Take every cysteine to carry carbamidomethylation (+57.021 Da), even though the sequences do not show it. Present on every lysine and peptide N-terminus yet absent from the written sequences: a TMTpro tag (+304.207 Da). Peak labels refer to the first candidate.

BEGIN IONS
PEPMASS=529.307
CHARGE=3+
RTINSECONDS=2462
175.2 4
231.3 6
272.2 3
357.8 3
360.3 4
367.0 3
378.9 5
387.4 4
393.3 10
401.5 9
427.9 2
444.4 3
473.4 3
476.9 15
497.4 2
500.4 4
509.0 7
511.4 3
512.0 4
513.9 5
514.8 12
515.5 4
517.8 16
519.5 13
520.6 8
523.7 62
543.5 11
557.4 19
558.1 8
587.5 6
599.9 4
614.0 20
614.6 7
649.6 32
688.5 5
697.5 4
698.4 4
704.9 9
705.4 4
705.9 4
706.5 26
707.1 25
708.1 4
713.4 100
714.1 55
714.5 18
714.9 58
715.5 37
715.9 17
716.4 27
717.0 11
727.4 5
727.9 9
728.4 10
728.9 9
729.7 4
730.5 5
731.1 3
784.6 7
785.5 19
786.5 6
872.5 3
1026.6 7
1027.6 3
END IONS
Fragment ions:
175.2 → y1
360.3 → y3
473.4 → y4
587.5 → y5
688.5 → y6
785.5 → y7
393.3 → y7^2
872.5 → y8
1026.6 → y10
513.9 → y10^2
231.3 → b1^2
357.8 → b4^2
401.5 → b5^2
500.4 → b7^2
557.4 → b8^2
614.0 → b9^2
649.6 → b10^2
706.5 → b11^2
543.5 → b2-NH3
784.6 → b5-NH3
523.7 → precursor-H2O^3
786.5 → y7 isotope
1027.6 → y10 isotope
Shortlist:
* RVPGSPTNLANR [almost certain, 99%]
Formula: C61[13C]7H117N21[15N]2O20; Monoisotopic mass: 1584.9021 Da; Intensity explained: 33%; Cleavages seen: 10 of 11; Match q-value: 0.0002; Observed mass: 1584.899 Da; Residues the ladder does not order: P3-G4

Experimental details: The sample derives from Homo sapiens. The digesting enzyme was trypsin. For these measurements the instrument was Orbitrap Fusion Lumos and fragmentation was done by CID. Fragment m/z values are accurate only to about 0.5.